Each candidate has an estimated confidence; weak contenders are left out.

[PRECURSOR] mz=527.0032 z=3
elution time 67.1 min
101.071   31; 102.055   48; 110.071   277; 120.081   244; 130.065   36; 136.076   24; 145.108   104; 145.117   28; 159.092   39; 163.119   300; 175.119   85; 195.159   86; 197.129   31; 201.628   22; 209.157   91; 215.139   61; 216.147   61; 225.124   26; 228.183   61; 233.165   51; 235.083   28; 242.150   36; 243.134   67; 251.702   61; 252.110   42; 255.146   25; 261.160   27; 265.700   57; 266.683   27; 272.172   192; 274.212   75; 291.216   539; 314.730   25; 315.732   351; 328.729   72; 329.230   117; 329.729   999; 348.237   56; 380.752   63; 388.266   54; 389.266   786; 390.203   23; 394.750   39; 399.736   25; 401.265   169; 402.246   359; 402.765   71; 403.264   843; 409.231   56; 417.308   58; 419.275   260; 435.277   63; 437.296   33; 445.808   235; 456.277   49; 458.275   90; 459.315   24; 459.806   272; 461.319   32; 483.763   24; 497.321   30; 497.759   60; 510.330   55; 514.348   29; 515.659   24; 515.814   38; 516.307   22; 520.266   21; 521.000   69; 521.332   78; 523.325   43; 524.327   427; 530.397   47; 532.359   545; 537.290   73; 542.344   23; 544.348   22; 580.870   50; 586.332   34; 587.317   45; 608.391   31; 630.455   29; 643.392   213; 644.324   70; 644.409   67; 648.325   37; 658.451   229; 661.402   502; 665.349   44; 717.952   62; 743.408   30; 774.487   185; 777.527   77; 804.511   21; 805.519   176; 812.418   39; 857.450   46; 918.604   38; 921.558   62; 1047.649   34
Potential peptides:
#1 [iTRAQ4plex]-K[iTRAQ4plex]LQFLELQK[iTRAQ4plex], confident
Molecular formula: C66[13C]9H127N16[15N]3O17
Calculated monoisotopic mass: 1577.9870 Da
Backbone bonds with an ion: 8 of 8
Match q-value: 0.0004
Protein: RAD50-interacting protein 1 (RINT1, Q6NUQ1)
What each peak is: 291.22 [y1] | 419.28 [y2] | 532.36 [y3] | 266.68 [y3^2] | 661.40 [y4] | 774.49 [y5] | 921.56 [y6] | 417.31 [b1] | 209.16 [b1^2] | 530.40 [b2] | 265.70 [b2^2] | 658.45 [b3] | 329.73 [b3^2] | 805.52 [b4] | 403.26 [b4^2] | 918.60 [b5] | 459.81 [b5^2] | 1047.65 [b6] | 524.33 [b6^2] | 580.87 [b7^2] | 401.27 [y2-H2O] | 402.25 [y2-NH3] | 201.63 [y2-NH3^2] | 514.35 [y3-H2O] | 643.39 [y4-H2O] | 516.31 [y7-H2O^2] | 394.75 [b4-NH3^2] | 515.81 [b6-NH3^2] | 630.46 [a3] | 777.53 [a4] | 521.00 [prec-H2O^3] | 521.33 [prec-NH3^3] | 215.14 [int(LE-CO)] | 225.12 [int(LE-H2O)] | 233.17 [int(FL-CO)] | 242.15 [int(LQ)] | 243.13 [int(LE)] | 261.16 [int(FL)] | 390.20 [int(FLE)] | 101.07 [imm Q] | 102.06 [imm E] | 120.08 [imm F] | 145.11 [intact tag]

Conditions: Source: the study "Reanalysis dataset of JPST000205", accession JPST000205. Taxonomy: Homo sapiens. iTRAQ 4-plex labelled peptides from HCT116 clones, SCX fractionation, reversed-phase LC-MS/MS on LTQ Orbitrap Velos with HCD (and CID) fragmentation. The proteins underwent trypsin digestion. For these measurements the instrument was LTQ Orbitrap Velos.